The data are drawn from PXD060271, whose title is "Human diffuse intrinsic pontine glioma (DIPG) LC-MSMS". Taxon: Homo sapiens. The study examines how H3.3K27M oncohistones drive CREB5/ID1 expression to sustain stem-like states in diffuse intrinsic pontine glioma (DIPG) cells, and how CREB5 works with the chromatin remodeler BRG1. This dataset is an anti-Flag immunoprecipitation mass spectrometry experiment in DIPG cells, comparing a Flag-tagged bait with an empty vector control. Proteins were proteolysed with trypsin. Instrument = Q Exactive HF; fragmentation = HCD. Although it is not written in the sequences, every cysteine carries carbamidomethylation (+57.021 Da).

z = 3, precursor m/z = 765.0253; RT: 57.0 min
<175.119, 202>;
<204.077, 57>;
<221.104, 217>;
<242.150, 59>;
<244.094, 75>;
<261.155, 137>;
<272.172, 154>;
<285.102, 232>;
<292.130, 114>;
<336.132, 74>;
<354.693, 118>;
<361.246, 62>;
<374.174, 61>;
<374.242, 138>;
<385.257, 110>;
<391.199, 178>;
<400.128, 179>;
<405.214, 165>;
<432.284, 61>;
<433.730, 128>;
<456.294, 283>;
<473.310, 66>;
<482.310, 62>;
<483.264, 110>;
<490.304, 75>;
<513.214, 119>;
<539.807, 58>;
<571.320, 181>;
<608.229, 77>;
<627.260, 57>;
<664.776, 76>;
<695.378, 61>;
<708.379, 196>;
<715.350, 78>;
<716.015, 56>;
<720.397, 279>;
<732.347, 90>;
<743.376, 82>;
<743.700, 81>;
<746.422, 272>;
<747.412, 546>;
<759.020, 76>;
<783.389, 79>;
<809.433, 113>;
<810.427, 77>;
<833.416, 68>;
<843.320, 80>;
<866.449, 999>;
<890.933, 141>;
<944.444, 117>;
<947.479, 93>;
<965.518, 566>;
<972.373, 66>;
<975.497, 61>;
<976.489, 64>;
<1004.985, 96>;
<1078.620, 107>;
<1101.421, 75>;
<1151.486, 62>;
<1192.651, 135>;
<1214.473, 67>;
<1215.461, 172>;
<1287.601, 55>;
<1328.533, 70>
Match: M[+15.9949]HDLNTDQ[+0.9840]ENLVGTHDAPIR [55%]; or M[+15.9949]HDLN[+0.9840]TDQENLVGTHDAPIR [40%]
Positional isomers that this scan does not fully resolve.
Neutral mass: 2292.054 Da
Ions assigned (best match): 175.119 -> y1, 221.104 -> b2-64, 244.094 -> int. EN, 285.102 -> b2, 336.132 -> b3-64, 354.693 -> y6(2+), 385.257 -> y3, 400.128 -> b3, 405.214 -> y7(2+), 433.730 -> y8(2+), 456.294 -> y4, 483.264 -> y9(2+), 513.214 -> b4, 539.807 -> y10(2+), 571.320 -> y5, 608.229 -> b10(2+), 627.260 -> b5, 664.776 -> b11(2+), 708.379 -> y6, 716.015 -> y19(3+), 759.020 -> precursor-18(3+), 783.389 -> y14(2+), 809.433 -> y7, 843.320 -> b7, 866.449 -> y8, 890.933 -> y16(2+), 947.479 -> y17(2+), 965.518 -> y9, 972.373 -> b8, 1004.985 -> y18(2+), 1078.620 -> y10, 1101.421 -> b9, 1192.651 -> y11, 1215.461 -> b10, 1328.533 -> b11